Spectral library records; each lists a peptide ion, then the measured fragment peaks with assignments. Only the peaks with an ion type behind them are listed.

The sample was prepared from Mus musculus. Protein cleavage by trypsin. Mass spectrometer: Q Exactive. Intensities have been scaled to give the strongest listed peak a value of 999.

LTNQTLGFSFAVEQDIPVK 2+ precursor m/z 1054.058
147.113 60 y1
187.144 54 a2
197.127 80 b2-H2O
215.138 103 b2
216.099 40 int. TN
243.107 230 int. NQ
311.173 79 b3-H2O
343.235 794 y3
373.137 54 int. EQD
456.321 93 y4
457.247 167 b4
540.277 100 b5-H2O
541.268 55 b5-NH3
558.287 84 b5
653.358 179 b6-H2O
699.416 87 y6
828.451 274 y7
927.512 101 y8
998.554 330 y9
1145.603 233 y10
1232.662 499 y11
1379.706 248 y12
1436.741 999 y13
1549.843 281 y14
1650.902 215 y15
Chance of being right: 99%